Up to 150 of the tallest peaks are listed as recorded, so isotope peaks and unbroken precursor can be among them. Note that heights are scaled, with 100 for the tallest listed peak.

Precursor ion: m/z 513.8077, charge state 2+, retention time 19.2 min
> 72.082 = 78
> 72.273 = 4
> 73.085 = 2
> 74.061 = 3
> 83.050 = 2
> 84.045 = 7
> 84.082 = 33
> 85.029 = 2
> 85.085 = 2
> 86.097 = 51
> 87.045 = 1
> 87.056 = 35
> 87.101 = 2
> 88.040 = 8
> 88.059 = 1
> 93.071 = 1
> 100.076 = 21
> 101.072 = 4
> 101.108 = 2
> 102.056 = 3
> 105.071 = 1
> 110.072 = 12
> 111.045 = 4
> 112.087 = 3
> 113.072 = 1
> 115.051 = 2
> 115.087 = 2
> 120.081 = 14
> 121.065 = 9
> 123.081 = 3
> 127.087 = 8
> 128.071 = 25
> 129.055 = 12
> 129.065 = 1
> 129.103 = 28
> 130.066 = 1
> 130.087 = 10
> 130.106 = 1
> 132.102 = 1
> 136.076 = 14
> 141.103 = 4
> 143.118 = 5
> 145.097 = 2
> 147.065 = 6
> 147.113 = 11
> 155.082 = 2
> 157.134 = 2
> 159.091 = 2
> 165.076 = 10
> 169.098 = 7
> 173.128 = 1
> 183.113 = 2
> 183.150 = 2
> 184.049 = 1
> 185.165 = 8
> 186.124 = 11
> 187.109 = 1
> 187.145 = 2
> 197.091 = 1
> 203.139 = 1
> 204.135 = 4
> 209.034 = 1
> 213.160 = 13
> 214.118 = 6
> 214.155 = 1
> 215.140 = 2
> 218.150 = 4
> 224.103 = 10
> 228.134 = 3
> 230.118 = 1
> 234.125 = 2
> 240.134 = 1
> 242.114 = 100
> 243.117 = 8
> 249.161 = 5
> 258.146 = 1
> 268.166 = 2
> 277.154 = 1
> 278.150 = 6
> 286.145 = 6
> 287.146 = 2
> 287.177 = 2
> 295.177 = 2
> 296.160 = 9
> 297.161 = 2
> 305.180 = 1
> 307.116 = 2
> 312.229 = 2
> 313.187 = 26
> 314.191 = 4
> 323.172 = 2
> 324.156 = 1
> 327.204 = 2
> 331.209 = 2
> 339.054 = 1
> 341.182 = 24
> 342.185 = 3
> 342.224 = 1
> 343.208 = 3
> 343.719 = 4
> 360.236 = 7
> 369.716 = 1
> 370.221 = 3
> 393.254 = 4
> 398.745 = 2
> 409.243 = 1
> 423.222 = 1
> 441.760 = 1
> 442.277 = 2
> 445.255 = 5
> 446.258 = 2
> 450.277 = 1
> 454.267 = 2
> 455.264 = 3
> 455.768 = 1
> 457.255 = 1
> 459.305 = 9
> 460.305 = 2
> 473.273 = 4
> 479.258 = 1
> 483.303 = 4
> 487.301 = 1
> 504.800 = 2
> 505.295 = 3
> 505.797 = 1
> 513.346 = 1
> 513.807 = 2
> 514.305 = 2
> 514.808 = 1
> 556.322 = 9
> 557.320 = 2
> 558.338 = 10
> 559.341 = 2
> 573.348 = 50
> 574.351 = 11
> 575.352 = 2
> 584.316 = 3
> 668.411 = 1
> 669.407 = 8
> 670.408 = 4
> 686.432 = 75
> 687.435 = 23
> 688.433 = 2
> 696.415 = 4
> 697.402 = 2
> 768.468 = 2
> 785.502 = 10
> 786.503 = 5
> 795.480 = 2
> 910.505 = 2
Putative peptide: [+27.9949]-VNVLNVRGK, probability 0.85
PTMs: formylation on the N-terminus; Chemical formula: C44H79N15O13; Calculated monoisotopic mass: 1025.5982 Da; Precursor mass error: +2.6 ppm; Share of listed intensity explained: 73%; Cleavages seen: 8 of 8; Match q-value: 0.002; Protein's organism: Nitrospira moscoviensis
Peaks accounted for:
72.08 imm(V)
73.09 imm(V) isotope
84.08 imm(K-NH3)
85.09 imm(K-NH3) isotope
86.10 imm(L/I)
87.06 imm(N)
87.10 imm(L/I) isotope
88.06 imm(N) isotope
100.08 a1
101.11 imm(K)
112.09 imm(R-NH3)
128.07 b1
129.10 y1-H2O
130.09 y1-NH3
130.11 y1-H2O isotope
147.11 y1
185.17 int(VL-CO)
186.12 y2-H2O
187.11 y2-NH3
204.14 y2
213.16 int(VL)
214.12 a2
224.10 b2-H2O
228.13 int(LN)
242.11 b2
243.12 b2 isotope
287.18 y5++
313.19 a3
314.19 a3 isotope
323.17 b3-H2O
324.16 b3-NH3
327.20 int(NVL)
341.18 b3
342.19 b3 isotope
342.22 y3-H2O
343.21 y3-NH3
343.72 y6++
360.24 y3
370.22 int(NVR)
393.25 y7++
441.76 y8-NH3++
442.28 y4-NH3
450.28 y8++
454.27 b4
459.31 y4
460.31 y4 isotope
483.30 int(LNVR)
504.80 parent-H2O++
505.30 parent-NH3++
505.80 parent-NH3++ isotope
513.81 parent++
556.32 y5-NH3
557.32 y5-NH3 isotope
573.35 y5
574.35 y5 isotope
575.35 y5 2nd isotope
669.41 y6-NH3
670.41 y6-NH3 isotope
686.43 y6
687.44 y6 isotope
688.43 y6 2nd isotope
768.47 y7-NH3
785.50 y7
786.50 y7 isotope

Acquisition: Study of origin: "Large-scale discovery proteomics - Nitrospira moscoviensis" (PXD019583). The sample originates from Nitrospira moscoviensis. Recorded for this sample: strain: M-1; genome: NZ_CP011801.1; material: cells; medium: NOB mineral salts medium with nitrite; setting: membrane bioreactor, steady state; extract: membrane protein fraction (DDM solubilised). Protein cleavage by trypsin. Measurements were performed with Q Exactive as the instrument.